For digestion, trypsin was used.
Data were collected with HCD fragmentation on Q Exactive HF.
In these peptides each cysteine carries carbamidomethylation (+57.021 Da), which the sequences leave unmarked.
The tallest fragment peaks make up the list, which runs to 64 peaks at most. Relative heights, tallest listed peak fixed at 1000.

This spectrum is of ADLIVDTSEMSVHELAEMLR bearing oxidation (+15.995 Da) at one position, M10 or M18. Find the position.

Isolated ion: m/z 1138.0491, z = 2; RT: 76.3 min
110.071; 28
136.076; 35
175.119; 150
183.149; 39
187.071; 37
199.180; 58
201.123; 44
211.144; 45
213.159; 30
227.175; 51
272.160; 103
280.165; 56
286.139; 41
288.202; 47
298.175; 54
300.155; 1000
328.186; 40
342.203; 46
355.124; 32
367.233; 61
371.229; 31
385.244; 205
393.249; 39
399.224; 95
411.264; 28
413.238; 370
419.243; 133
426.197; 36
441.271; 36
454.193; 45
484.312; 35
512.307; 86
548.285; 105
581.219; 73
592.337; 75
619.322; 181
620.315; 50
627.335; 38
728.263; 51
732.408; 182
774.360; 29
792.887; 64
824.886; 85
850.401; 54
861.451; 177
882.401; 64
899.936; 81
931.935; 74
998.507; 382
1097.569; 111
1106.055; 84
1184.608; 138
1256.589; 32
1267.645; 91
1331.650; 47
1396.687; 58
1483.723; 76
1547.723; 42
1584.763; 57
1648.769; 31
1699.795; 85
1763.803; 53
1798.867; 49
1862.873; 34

Site = M10; peptide = ADLIVDTSEM(ox)SVHELAEMLR. The signal assigned to y(5) at 619.322, y(6) at 732.408 and y(8) at 998.507 is compatible with M10 and not with M18.

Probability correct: 0.99
Marked peaks: 110.07 (Imm-H); 175.12 (y(1)); 187.07 (b(2)); 199.18 (int(LI-CO)); 213.16 (int(IV)); 227.18 (int(LI)); 272.16 (a(3)); 288.20 (y(2)); 300.16 (b(3)); 328.19 (int(IVD)); 342.20 (int(DLI)); 385.24 (a(4)); 413.24 (b(4)); 419.24 (y(3)); 441.27 (int(DLIV)); 484.31 (a(5)); 512.31 (b(5)); 548.29 (y(4)); 619.32 (y(5)); 627.34 (b(6)); 732.41 (y(6)); 774.36 (y(13)^2+); 792.89 (y(14)-CH4SO^2+); 824.89 (y(14)^2+); 850.40 (y(15)-CH4SO^2+); 861.45 (y(7)); 882.40 (y(15)^2+); 899.94 (y(16)-CH4SO^2+); 931.94 (y(16)^2+); 998.51 (y(8)); 1097.57 (y(9)); 1106.06 (p-CH4SO^2+); 1184.61 (y(10)); 1267.65 (y(11)-CH4SO); 1331.65 (y(11)); 1396.69 (y(12)-CH4SO); 1483.72 (y(13)-CH4SO); 1547.72 (y(13)); 1584.76 (y(14)-CH4SO); 1648.77 (y(14)); 1699.80 (y(15)-CH4SO); 1763.80 (y(15)); 1798.87 (y(16)-CH4SO); 1862.87 (y(16))